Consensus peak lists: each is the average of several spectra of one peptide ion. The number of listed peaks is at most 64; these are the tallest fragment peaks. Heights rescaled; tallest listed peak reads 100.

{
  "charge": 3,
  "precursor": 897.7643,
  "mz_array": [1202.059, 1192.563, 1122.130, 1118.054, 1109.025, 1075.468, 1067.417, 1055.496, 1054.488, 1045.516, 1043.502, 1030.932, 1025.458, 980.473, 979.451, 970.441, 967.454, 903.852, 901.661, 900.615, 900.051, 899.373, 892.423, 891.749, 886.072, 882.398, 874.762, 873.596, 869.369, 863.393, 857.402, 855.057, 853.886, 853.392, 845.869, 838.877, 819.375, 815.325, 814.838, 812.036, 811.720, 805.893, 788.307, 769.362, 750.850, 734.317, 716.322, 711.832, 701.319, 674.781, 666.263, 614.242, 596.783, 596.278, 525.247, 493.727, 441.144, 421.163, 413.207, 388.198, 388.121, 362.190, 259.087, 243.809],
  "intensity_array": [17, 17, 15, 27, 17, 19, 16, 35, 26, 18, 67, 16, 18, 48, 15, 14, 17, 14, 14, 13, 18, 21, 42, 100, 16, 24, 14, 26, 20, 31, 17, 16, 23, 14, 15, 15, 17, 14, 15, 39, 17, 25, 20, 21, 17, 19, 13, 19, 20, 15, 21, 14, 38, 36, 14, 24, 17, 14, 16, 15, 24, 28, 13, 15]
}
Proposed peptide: EEEAFKPALEQEVHSVDEVYAGSK
How sure: strong, 90%
Mods: none
Calculated monoisotopic mass: 2690.2712 Da
Explained intensity: 41%
Backbone bonds with an ion: 11 of 23
Order not fixed by the main ion series: A4-F5, P7-L9, E10-E12, V16-V19, A21-K24
Peak identities:
- b2, 259.087
- y4, 362.190
- b3, 388.121
- b4-H2O, 441.144
- y5, 525.247
- y11++, 596.278
- y11++ isotope, 596.783
- b12++, 701.319
- b6-H2O, 716.322
- b6, 734.317
- b13++, 750.850
- y22+++, 811.720
- b14++, 819.375
- y15++, 838.877
- b15-H2O++, 853.886
- parent-H2O+++, 891.749
- y9, 967.454
- y18-H2O++, 970.441
- y18++, 979.451
- b18-H2O++, 1025.458
- y19++, 1043.502
- y10, 1054.488
- b19-NH3++, 1075.468

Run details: organism=Zea mays. Peptides were fragmented with CID.